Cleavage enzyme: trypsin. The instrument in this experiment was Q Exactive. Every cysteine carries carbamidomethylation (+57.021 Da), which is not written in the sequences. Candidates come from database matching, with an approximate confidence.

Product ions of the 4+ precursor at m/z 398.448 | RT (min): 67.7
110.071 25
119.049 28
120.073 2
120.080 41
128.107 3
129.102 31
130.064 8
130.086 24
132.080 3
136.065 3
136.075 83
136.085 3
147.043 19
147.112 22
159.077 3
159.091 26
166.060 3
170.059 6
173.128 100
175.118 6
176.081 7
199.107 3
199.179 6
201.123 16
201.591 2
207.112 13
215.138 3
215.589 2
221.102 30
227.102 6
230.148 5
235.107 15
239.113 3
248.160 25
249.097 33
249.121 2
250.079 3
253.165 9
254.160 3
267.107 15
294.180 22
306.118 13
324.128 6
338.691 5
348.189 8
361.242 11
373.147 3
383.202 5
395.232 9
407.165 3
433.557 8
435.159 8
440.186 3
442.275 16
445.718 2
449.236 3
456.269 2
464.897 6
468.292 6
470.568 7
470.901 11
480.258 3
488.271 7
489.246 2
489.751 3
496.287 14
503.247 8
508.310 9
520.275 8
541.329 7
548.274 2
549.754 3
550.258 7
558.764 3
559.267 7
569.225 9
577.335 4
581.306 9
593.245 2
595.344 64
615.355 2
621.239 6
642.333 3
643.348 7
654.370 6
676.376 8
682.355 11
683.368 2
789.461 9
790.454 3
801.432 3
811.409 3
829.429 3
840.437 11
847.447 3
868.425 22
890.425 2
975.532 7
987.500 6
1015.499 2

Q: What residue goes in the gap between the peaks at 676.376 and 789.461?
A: Gap of 113.085 observed, consistent with residue mass 113.084 for leucine or isoleucine (L/I).

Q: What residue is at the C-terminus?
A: Lysine [K].

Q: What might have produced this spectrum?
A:
1. YEHGEWLRPEFK [secure]

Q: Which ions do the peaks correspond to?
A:
110.07  immonium H
120.08  immonium F
129.10  y1-18
130.09  y1-17
136.08  immonium Y
147.11  y1
159.09  immonium W
215.59  b3^2
294.18  y2
306.12  int EHG-18
324.13  int EHG
338.69  y5^2
373.15  int GEW
383.20  int RPE
395.23  y6^2
433.56  y10^3
456.27  int WLR
488.27  y7^2
496.29  int LRPE
503.25  y4-17
520.28  y4
581.31  y9^2
676.38  y5
789.46  y6
975.53  y7